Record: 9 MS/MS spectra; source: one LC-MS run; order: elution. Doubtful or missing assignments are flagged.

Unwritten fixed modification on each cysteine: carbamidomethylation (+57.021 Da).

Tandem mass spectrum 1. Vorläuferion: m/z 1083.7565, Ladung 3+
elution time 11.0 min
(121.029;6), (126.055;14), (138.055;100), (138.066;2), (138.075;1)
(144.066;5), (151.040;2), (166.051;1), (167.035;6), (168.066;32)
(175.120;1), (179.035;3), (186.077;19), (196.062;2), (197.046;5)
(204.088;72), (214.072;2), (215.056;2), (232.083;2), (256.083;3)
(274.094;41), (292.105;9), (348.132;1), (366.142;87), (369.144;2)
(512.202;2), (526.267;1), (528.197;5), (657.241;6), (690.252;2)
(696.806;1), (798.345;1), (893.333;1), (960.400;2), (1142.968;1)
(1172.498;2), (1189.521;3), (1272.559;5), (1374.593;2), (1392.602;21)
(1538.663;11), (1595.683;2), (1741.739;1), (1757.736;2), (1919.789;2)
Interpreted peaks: 138.055 (ox HexNAc fragment); 144.066 (ox HexNAc fragment); 168.066 (ox HexNAc-2H2O); 175.120 (y1); 186.077 (ox HexNAc-H2O); 204.088 (ox HexNAc); 274.094 (ox NeuAc-H2O); 292.105 (ox NeuAc); 366.142 (ox HexHexNAc); 369.144 (b3-H2O); 512.202 (ox HexHexNAcFuc); 526.267 (y4); 528.197 (ox Hex2HexNAc); 657.241 (ox HexHexNAcNeuAc); 696.806 (Y1 2+); 798.345 (Y2 2+); 960.400 (Y4 2+); 1189.521 (Y0); 1392.602 (Y1); 1538.663 (Y1+Fuc); 1595.683 (Y2); 1741.739 (Y2+Fuc); 1757.736 (Y3); 1919.789 (Y4)
Proposed sequence: EEQYN(+2059.73)STYR [0.90]
Residues the ladder does not order: E1-N5, S6-Y8

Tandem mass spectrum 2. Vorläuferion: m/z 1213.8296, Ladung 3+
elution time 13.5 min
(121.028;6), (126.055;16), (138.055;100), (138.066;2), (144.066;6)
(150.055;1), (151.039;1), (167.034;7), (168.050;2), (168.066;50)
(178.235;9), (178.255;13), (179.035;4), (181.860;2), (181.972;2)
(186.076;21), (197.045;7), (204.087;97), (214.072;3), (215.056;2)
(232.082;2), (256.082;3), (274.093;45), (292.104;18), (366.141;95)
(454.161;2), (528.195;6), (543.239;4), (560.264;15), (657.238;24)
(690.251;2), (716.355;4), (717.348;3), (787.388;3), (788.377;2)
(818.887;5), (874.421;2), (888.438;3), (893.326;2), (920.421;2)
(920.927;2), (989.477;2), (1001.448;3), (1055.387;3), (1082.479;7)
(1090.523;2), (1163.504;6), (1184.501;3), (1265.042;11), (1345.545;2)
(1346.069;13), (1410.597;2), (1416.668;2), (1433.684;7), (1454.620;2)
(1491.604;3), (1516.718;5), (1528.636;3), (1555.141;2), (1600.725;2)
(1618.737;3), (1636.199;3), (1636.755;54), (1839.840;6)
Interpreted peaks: 138.055 (ox HexNAc fragment); 144.066 (ox HexNAc fragment); 168.066 (ox HexNAc-2H2O); 186.076 (ox HexNAc-H2O); 204.087 (ox HexNAc); 274.093 (ox NeuAc-H2O); 292.104 (ox NeuAc); 366.141 (ox HexHexNAc); 528.195 (ox Hex2HexNAc); 543.239 (y4-NH3); 560.264 (y4); 657.238 (ox HexHexNAcNeuAc); 716.355 (y6); 717.348 (Y0 2+); 787.388 (y7); 818.887 (Y1 2+); 874.421 (b10); 888.438 (y8); 920.421 (Y2 2+); 920.927 (Y2 2+ isotope); 989.477 (y9); 1001.448 (Y3 2+); 1082.479 (Y4 2+); 1090.523 (y10); 1163.504 (Y5 2+); 1433.684 (Y0); 1636.755 (Y1); 1839.840 (Y2)
Proposed sequence: GTAN(+2204.77)TTTAGVPCQR selected as M+1 [0.90]
From protein: Hepatocyte growth factor-like protein (MST1, P26927)
Taxon: Homo sapiens
Residues the ladder does not order: G1-N4, G9-V10, P11-R14

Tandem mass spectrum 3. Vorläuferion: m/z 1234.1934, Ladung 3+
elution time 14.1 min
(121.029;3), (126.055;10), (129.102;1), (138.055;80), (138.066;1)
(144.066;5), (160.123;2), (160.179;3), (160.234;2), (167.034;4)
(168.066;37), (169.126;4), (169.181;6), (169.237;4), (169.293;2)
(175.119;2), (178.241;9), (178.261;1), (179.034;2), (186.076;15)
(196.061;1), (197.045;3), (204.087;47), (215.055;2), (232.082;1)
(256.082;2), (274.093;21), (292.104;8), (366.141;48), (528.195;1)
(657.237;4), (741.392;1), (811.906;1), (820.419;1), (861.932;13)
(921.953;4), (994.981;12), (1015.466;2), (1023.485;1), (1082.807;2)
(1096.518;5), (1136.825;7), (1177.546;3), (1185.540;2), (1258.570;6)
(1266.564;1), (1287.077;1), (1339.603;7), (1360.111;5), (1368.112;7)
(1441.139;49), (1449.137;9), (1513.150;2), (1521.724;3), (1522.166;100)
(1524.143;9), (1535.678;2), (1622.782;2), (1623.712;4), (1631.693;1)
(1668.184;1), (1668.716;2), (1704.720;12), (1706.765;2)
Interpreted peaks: no assignments
Proposed sequence: unassigned

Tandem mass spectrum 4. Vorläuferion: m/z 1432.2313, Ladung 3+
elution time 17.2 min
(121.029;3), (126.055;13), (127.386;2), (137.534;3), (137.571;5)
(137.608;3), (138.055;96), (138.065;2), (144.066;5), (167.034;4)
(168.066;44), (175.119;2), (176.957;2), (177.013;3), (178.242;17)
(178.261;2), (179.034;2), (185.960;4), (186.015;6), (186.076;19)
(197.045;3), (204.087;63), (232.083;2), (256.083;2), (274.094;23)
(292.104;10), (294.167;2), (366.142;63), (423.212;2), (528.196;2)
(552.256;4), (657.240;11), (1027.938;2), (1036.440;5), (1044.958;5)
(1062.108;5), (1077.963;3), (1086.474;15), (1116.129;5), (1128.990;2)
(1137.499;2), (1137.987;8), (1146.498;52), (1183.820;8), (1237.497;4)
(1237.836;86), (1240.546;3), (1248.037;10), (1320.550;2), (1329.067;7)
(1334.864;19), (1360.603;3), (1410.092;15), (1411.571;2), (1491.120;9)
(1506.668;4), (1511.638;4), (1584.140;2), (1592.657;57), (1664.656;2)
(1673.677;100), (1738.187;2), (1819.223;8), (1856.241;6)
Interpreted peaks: 138.055 (ox HexNAc fragment); 144.066 (ox HexNAc fragment); 168.066 (ox HexNAc-2H2O); 175.119 (y1); 186.076 (ox HexNAc-H2O); 204.087 (ox HexNAc); 274.094 (ox NeuAc-H2O); 292.104 (ox NeuAc); 294.167 (b2); 366.142 (ox HexHexNAc); 423.212 (b3); 528.196 (ox Hex2HexNAc); 552.256 (b4); 657.240 (ox HexHexNAcNeuAc); 1044.958 (Y0 2+); 1086.474 (b9-H2O); 1146.498 (Y1 2+); 1248.037 (Y2 2+); 1329.067 (Y3 2+); 1410.092 (Y4 2+); 1491.120 (Y5 2+)
Proposed sequence: RHEEGHMLN(+2204.77)CTCFGQGR selected as M+1 [0.90]
From protein: Fibronectin (FN1, P02751)
Taxon: Homo sapiens
Residues the ladder does not order: R1-H2, G5-G16

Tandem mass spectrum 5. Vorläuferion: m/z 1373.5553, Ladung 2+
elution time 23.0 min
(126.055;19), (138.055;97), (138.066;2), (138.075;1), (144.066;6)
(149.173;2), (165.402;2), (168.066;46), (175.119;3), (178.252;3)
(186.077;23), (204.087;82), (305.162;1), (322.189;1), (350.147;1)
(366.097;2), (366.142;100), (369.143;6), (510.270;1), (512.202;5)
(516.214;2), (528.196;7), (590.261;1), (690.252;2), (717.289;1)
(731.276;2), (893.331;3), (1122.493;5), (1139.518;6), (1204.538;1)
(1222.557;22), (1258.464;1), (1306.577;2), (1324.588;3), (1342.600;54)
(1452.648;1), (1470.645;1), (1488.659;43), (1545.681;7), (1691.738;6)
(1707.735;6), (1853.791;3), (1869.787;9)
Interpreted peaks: no assignments
Proposed sequence: unassigned

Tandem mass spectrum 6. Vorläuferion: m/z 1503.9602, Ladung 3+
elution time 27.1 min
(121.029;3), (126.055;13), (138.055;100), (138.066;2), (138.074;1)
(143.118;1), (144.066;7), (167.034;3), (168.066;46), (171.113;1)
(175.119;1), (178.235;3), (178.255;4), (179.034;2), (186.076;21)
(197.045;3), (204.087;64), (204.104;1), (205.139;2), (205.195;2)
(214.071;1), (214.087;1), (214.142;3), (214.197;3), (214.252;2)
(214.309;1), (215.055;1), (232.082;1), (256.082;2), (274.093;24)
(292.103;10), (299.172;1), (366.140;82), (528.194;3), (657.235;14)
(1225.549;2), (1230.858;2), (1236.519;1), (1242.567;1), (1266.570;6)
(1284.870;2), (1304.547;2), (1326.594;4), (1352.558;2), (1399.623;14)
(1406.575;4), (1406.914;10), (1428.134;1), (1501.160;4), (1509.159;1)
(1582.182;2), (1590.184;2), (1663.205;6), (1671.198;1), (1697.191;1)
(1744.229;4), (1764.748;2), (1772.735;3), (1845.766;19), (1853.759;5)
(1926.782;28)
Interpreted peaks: no assignments
Proposed sequence: no peptide assigned

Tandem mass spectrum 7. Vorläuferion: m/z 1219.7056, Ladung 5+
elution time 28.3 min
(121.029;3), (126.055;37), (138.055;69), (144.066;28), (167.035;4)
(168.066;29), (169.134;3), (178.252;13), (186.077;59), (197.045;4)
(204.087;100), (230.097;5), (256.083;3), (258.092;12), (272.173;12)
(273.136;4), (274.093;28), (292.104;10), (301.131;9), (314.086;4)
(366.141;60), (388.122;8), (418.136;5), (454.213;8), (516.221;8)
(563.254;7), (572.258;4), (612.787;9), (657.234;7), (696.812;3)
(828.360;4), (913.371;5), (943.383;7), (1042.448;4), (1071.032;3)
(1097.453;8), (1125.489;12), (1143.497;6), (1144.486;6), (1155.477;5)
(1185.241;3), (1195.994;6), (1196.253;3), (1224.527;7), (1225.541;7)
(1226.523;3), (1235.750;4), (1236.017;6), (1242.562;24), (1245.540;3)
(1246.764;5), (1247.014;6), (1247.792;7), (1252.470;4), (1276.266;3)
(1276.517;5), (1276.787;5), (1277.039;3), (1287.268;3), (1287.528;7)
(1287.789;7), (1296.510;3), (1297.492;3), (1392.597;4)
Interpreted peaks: no assignments
Proposed sequence: no reliable match

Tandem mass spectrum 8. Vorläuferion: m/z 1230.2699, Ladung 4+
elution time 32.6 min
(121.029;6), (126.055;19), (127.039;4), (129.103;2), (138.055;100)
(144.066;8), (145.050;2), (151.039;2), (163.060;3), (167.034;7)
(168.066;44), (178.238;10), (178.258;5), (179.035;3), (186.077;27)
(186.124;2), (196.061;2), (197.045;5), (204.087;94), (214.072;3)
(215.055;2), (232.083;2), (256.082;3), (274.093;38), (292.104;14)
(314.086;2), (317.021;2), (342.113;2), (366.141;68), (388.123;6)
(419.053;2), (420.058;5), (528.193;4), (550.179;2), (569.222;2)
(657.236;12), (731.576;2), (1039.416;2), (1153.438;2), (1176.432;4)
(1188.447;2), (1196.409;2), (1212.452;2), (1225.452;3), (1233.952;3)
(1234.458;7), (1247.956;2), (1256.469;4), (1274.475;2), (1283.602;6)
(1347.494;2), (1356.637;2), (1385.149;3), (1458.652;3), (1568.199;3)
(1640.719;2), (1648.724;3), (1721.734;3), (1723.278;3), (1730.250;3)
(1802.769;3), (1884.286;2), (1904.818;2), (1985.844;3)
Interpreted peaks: no assignments
Proposed sequence: unknown

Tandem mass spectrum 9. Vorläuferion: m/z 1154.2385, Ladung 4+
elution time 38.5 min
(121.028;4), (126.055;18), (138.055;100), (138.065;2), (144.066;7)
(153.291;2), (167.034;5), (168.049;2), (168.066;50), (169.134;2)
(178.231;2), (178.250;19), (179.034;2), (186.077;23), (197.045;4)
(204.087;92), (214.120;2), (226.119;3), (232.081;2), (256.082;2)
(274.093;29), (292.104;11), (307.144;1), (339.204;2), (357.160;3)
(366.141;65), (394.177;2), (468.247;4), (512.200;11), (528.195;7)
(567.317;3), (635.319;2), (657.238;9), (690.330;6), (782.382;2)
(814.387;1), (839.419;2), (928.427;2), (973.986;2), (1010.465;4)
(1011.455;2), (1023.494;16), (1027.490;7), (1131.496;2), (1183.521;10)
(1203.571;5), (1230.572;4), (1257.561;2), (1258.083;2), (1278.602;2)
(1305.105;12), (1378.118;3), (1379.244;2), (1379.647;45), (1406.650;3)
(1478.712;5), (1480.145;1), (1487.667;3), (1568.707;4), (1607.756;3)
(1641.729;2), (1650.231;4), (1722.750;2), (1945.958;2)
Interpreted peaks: 138.055 (ox HexNAc fragment); 144.066 (ox HexNAc fragment); 168.066 (ox HexNAc-2H2O); 186.077 (ox HexNAc-H2O); 204.087 (ox HexNAc); 214.120 (b2); 226.119 (int(PQ)); 274.093 (ox NeuAc-H2O); 292.104 (ox NeuAc); 307.144 (y2); 339.204 (int(PQL)); 357.160 (int(PVC)); 366.141 (ox HexHexNAc); 394.177 (y3); 468.247 (int(PQLE)); 512.200 (ox HexHexNAcFuc); 528.195 (ox Hex2HexNAc); 567.317 (int(PQLEV)); 635.319 (y5); 657.238 (ox HexHexNAcNeuAc); 690.330 (y12 2+); 782.382 (y6); 839.419 (y7); 928.427 (b8); 1010.465 (b9-NH3); 1023.494 (y9); 1027.490 (b9); 1183.521 (y10); 1203.571 (Y0 2+); 1305.105 (Y1 2+); 1379.647 (y12); 1406.650 (Y2 2+); 1478.712 (y13); 1487.667 (Y3 2+); 1568.707 (Y4 2+); 1607.756 (y14); 1945.958 (y17)
Proposed sequence: NVSCPQLEVPVCPSGFQLSCK with an N-glycan of about 2206 Da, composition not settled, taking the precursor as the M+2 isotope peak [0.90]

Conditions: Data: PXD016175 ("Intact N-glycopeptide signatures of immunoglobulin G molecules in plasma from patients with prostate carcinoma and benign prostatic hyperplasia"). The specimen is from Homo sapiens. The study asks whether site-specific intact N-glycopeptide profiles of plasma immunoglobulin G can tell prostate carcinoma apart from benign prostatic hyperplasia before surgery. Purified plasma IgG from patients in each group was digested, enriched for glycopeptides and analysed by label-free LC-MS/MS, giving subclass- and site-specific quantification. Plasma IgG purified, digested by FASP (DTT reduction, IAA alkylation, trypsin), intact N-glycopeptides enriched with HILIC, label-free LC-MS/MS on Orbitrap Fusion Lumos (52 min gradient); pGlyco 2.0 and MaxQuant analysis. Sample conditions: material: blood plasma, purified IgG; clinical group: benign prostatic hyperplasia; extract: HILIC N-glycopeptide enrichment. Digest: trypsin. The spectra come from Orbitrap Fusion Lumos, and fragmentation was by HCD.